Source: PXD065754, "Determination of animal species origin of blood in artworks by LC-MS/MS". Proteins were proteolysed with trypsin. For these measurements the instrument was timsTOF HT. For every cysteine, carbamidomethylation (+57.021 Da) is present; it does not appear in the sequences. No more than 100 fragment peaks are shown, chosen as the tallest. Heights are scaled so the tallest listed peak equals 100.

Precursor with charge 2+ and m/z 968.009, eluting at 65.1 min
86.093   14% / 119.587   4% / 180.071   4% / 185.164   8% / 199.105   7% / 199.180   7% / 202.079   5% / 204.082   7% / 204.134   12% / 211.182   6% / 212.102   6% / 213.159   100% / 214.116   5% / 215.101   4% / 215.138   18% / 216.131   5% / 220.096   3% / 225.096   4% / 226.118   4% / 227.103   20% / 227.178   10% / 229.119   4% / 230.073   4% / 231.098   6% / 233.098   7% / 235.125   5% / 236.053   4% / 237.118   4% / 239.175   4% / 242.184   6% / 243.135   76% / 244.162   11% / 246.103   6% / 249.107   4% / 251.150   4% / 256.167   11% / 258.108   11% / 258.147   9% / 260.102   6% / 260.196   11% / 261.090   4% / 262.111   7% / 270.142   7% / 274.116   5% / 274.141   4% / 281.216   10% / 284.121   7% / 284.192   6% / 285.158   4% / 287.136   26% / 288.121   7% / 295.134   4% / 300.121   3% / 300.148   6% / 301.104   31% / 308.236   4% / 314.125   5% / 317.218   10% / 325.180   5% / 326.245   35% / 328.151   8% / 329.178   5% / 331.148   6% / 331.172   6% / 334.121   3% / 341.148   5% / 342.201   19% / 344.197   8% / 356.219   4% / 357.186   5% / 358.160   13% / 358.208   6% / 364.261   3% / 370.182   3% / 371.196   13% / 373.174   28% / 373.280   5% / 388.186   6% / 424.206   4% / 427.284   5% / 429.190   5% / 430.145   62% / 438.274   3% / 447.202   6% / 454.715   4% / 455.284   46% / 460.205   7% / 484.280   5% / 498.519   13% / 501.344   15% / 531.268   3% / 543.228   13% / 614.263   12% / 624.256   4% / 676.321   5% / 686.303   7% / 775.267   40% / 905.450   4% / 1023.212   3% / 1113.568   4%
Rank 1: LVIEMPETTEQYQLLK (prob. 0.30)
Observed mass: 1934.003 Da
Assignments:
mz,ion
213.16,b(2)
455.28,b(4)
326.25,b(3)
342.20,int. VIE
501.34,y(4)
260.20,y(2)
185.16,a(2)
328.15,int. PET
460.21,int. TTEQ
242.18,y(2)-18
373.28,y(3)
308.24,b(3)-18